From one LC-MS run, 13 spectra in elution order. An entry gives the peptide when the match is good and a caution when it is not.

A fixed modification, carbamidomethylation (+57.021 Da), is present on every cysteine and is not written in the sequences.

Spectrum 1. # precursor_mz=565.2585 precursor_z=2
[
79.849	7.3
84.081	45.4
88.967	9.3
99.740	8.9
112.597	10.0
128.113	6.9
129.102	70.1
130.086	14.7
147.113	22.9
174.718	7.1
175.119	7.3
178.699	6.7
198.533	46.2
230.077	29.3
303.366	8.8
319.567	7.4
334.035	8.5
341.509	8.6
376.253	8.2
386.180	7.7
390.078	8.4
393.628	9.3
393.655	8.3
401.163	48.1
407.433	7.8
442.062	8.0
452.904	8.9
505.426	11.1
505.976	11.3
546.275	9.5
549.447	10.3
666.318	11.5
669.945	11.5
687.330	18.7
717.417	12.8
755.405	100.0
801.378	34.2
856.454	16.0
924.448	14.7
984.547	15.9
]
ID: NDVNNFHNR
Probability correct: 0.75
Peak labels: y1 +R = 175.119, y5 = 687.330, y6 +N = 801.378, b2 +ND = 230.077

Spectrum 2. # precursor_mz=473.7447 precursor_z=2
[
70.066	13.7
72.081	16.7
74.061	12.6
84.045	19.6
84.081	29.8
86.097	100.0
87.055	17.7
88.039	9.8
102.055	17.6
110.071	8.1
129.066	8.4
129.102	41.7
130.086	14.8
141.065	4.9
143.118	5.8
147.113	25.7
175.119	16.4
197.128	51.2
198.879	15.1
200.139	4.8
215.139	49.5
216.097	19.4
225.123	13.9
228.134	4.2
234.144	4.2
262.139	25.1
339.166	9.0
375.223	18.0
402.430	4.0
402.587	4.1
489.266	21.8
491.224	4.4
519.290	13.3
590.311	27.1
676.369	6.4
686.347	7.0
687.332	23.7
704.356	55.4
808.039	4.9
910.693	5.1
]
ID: ELNTNLDK
Probability correct: 0.98
Formula: C39H67N11O16
Order not fixed by the main ion series: E1-L2
Peak labels: y1 +K = 147.113, y2 +D = 262.139, y3 +L = 375.223, y4 +N = 489.266, y5 +T = 590.311, y6 +N = 704.356, y1-H2O = 129.102, y1-NH3 = 130.086, y6-H2O = 686.347, y6-NH3 = 687.332, b2-H2O = 225.123, b3-H2O = 339.166, a1 = 102.055, a2 = 215.139, int. LN-CO = 200.139, int. NT = 216.097, int. LN = 228.134, immonium T = 74.061, immonium E-H2O = 84.045, immonium K-NH3 = 84.081, immonium L/I = 86.097, immonium N = 87.055, immonium D = 88.039

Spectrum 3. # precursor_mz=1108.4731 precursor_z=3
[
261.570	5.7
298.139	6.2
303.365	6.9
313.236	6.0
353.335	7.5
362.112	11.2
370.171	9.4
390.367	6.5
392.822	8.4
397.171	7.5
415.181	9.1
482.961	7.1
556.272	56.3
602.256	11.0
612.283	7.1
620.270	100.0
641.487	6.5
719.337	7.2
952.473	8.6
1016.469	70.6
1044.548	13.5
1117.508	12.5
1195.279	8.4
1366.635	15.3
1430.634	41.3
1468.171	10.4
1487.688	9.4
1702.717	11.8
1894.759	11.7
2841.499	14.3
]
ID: not identified

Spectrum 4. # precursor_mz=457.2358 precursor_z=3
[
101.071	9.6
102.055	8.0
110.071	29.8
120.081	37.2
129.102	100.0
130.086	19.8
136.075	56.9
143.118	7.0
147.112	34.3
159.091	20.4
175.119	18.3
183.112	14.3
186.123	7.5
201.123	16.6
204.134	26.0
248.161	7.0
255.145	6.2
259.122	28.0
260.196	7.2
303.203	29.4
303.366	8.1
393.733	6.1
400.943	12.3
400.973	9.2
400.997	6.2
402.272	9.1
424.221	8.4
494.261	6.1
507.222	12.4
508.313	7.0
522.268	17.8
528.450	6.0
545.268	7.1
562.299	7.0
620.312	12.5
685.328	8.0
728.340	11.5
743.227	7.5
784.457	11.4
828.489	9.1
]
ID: YKTTWQCVVGK
Probability correct: 0.98
Formula: C62H96N16O17S
Order not fixed by the main ion series: Y1-T4, W5-Q6
Peak labels: y1 +K = 147.112, y2 +G = 204.134, y3 +V = 303.203, y4 +V = 402.272, y5 +C = 562.299, b4 = 494.261, y1-H2O = 129.102, y1-NH3 = 130.086, y2-H2O = 186.123, immonium Q = 101.071, immonium Y = 136.075, immonium W = 159.091

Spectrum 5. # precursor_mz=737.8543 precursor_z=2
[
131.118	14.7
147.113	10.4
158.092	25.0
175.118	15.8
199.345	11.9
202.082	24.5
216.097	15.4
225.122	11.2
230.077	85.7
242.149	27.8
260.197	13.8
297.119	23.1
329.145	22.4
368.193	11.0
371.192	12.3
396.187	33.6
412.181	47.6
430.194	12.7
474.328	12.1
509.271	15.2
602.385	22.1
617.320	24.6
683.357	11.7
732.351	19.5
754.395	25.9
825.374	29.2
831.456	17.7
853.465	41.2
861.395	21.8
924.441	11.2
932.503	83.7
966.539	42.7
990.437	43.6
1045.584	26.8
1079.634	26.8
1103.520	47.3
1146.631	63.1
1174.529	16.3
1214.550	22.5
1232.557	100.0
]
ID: unassigned
Seems to contain ions of: IQELEEDLEAER, charge 2, m/z 737.35; its peaks: y1 = 175.118, b2 = 242.149, b3 = 371.192, y6 = 732.351, y7 = 861.395, y8 = 990.437, y9 = 1103.520, y10 = 1232.557

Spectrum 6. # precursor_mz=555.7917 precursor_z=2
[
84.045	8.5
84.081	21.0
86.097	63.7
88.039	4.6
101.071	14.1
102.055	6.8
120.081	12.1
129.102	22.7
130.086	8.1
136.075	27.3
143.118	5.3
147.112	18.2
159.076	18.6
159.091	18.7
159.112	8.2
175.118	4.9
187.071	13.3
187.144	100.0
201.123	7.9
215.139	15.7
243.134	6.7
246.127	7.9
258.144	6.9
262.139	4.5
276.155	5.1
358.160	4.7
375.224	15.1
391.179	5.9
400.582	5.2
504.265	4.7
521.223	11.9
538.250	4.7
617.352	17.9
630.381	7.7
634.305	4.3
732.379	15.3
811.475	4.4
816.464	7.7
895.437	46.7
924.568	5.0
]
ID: unidentified
Seems to contain ions of: TLYDIELDK, charge 2, m/z 555.29; its peaks: y1 = 147.112, b2 = 215.139, y2 = 262.139, y3 = 375.224, y4 = 504.265, y5 = 617.352, y6 = 732.379, y7 = 895.437

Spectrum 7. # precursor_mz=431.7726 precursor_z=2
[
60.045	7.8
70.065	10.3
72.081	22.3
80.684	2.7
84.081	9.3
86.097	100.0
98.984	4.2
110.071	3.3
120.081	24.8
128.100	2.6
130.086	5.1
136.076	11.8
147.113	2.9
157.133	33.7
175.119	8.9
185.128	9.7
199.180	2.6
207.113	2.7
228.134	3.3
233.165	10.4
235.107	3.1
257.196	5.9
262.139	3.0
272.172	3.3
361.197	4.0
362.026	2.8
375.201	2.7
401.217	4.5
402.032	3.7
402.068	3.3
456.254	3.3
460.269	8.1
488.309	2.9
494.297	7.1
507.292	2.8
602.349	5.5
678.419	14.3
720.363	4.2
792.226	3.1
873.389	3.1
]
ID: unassigned

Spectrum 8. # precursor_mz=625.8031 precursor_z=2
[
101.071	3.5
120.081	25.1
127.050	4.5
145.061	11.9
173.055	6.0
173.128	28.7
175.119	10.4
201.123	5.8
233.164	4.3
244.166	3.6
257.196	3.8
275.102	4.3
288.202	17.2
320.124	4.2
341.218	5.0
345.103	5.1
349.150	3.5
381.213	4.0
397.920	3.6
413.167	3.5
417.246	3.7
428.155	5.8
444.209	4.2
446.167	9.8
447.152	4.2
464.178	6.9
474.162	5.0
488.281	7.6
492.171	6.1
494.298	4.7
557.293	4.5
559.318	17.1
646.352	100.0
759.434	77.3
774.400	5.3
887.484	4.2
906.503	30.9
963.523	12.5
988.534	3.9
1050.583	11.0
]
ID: none found

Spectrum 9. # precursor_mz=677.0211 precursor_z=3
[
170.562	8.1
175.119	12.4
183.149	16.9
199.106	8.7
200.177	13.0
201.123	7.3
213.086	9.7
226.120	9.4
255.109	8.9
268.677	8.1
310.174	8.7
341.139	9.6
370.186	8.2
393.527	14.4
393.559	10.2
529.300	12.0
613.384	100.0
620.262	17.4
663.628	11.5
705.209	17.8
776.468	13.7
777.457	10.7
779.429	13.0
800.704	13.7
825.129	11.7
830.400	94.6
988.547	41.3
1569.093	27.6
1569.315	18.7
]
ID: not identified

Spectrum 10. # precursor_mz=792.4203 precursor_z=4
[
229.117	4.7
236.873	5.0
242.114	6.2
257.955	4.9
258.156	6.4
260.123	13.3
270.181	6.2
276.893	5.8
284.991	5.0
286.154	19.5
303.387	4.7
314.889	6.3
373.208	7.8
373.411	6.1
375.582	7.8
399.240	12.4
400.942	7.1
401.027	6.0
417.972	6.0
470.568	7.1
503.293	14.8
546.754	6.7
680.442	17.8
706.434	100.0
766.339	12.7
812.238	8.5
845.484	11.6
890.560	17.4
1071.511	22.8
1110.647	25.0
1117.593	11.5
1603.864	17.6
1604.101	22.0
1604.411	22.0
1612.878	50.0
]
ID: not identified
Seems to contain ions of: TTGIVLDSGDGVTHTVPIYEGYALPHAILR, charge 4, m/z 792.17; its peaks: b3 = 260.123, b4 = 373.208, y6 = 706.434, y8 = 890.560, y10 = 1110.647, y14 = 1612.878

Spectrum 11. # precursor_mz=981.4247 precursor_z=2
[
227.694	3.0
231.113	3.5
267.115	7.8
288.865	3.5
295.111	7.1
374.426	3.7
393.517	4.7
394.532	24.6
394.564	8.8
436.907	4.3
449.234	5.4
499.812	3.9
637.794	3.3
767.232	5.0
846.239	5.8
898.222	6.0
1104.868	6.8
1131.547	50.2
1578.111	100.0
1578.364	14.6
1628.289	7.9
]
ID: unidentified

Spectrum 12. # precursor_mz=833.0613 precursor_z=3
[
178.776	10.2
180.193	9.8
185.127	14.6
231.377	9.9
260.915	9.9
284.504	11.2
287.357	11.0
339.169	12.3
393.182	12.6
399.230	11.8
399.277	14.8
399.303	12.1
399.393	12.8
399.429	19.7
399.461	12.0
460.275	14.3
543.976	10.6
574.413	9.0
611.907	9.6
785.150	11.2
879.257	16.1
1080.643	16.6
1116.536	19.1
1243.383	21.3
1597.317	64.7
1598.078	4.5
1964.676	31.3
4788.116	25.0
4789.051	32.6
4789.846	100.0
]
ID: unidentified

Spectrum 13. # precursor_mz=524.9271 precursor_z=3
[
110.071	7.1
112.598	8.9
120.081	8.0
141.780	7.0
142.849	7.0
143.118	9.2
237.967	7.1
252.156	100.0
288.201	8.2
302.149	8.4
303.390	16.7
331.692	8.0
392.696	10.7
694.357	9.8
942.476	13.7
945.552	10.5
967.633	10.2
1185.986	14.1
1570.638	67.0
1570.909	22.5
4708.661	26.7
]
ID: not identified

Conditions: Taxon: Schistosoma mansoni. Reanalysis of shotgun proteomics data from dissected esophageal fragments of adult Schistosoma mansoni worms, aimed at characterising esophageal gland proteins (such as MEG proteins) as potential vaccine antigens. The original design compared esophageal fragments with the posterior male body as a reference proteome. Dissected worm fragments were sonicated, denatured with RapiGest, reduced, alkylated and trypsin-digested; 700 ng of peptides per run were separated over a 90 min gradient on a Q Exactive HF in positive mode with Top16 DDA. The sample: material: esophageal fragment of adult worm; time: adult, 45 days after mouse infection. Cleaved with trypsin. Acquisition was done on Q Exactive HF.